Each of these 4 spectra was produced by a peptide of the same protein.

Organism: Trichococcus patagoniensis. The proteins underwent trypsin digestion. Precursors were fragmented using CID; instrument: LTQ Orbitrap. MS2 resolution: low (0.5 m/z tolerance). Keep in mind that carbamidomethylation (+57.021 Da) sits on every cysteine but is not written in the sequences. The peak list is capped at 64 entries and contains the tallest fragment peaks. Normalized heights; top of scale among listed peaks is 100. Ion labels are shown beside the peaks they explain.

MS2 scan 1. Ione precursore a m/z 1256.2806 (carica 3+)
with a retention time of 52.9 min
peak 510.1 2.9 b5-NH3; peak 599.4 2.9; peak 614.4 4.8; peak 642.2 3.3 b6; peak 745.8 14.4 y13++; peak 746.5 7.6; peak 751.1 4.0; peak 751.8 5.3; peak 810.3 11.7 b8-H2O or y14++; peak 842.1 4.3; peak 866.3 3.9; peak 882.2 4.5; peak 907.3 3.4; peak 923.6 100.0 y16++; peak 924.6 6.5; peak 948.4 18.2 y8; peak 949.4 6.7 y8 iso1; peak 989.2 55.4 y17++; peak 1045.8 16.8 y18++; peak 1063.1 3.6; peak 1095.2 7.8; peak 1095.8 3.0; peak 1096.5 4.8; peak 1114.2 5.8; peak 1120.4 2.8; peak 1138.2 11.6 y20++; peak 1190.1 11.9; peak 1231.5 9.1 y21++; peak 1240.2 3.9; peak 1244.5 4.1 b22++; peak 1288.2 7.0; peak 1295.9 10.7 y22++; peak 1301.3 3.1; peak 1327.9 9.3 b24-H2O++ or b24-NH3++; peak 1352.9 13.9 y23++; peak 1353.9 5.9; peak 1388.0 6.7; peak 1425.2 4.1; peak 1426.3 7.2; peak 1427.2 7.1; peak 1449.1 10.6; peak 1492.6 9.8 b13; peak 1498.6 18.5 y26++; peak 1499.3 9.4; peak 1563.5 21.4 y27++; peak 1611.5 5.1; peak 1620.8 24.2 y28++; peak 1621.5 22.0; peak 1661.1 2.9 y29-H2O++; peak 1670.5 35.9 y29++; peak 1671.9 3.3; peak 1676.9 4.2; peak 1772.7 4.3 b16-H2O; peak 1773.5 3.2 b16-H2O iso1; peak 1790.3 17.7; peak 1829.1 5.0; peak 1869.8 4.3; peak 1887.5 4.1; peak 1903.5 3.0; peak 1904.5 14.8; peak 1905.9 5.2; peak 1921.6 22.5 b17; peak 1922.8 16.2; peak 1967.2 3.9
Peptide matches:
1. ISNIVDEGSFDEWNALMPEENPLAFPGYENKLK - firm

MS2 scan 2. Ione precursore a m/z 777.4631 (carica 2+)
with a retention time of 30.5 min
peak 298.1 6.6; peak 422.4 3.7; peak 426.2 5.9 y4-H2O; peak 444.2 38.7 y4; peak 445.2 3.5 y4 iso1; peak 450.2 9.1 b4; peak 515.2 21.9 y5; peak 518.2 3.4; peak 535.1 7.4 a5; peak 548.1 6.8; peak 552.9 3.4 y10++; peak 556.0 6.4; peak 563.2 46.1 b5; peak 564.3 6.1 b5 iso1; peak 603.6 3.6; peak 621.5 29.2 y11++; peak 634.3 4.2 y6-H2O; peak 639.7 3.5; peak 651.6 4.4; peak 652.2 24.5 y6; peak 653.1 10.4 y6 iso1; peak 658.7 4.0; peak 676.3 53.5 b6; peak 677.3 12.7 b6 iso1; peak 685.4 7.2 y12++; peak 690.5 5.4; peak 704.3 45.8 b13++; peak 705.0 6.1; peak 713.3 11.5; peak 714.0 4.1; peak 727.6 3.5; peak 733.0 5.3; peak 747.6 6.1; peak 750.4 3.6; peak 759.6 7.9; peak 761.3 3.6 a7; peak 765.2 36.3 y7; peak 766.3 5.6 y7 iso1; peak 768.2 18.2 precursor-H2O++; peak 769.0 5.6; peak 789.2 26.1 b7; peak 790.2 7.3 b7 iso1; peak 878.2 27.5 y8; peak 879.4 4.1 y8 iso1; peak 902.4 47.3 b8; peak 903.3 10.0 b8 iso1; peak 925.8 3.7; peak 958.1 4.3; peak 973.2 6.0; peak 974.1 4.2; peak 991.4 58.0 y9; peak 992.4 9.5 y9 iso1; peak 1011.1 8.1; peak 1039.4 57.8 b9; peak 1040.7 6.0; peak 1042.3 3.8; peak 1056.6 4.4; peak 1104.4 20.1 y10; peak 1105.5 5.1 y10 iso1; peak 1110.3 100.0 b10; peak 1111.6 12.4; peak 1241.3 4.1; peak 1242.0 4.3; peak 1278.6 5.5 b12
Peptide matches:
1. ALQHLLLLHAPAEK - firm

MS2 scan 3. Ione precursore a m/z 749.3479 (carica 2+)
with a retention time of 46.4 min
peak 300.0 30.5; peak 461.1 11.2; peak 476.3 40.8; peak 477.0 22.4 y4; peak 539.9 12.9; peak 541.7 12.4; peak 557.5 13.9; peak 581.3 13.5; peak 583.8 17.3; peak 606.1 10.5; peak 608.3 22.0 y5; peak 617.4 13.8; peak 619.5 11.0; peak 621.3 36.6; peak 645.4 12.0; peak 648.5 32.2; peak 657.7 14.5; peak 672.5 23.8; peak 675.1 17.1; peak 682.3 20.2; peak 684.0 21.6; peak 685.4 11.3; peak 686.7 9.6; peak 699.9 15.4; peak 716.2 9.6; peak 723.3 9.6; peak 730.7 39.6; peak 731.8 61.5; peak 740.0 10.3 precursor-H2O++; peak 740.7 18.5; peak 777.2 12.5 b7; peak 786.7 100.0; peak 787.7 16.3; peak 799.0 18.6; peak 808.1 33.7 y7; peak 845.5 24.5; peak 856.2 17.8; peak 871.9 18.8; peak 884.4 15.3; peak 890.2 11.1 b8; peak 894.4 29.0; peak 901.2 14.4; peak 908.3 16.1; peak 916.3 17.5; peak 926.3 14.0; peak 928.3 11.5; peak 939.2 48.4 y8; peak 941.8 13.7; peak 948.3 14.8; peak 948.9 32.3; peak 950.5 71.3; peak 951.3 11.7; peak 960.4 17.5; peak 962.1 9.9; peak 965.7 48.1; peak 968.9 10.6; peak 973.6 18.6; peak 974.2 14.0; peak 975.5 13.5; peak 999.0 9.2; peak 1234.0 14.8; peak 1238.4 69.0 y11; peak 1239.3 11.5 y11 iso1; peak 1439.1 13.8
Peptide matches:
1. MQEGIMSLMQMAK - firm

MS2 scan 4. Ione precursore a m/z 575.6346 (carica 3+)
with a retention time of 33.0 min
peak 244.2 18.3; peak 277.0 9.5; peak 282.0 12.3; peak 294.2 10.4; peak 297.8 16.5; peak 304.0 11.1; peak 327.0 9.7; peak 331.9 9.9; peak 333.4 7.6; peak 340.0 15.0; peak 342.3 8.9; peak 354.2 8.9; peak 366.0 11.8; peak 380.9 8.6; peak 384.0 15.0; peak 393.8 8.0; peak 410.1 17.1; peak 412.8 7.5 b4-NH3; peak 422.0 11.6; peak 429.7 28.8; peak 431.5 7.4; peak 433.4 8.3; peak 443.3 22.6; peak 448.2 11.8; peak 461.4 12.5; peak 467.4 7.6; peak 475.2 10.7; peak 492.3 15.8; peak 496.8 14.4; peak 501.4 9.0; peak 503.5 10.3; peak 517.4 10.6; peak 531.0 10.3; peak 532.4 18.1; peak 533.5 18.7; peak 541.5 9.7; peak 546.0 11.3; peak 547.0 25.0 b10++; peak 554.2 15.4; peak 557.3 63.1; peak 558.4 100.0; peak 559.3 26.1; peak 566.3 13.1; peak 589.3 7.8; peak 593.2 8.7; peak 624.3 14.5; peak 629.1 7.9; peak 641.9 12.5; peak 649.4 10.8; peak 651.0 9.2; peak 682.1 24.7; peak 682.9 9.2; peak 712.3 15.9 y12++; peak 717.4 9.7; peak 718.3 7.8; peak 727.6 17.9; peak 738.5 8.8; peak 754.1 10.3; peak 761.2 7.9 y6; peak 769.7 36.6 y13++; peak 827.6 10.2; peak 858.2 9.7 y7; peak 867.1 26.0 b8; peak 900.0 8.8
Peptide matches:
1. ADDQKPIVPEGLWEK - firm

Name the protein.
Acetyl-coenzyme A carboxylase carboxyl transferase subunit beta (accD, A0A2T5IKG7).

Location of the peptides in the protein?
ADDQKPIVPEGLWEK (20-34), ISNIVDEGSFDEWNALMPEENPLAFPGYENKLK (68-100), MQEGIMSLMQMAK (171-183), ALQHLLLLHAPAEK (273-286).

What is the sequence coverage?
The covered part amounts to 75 of 291 residues (26%).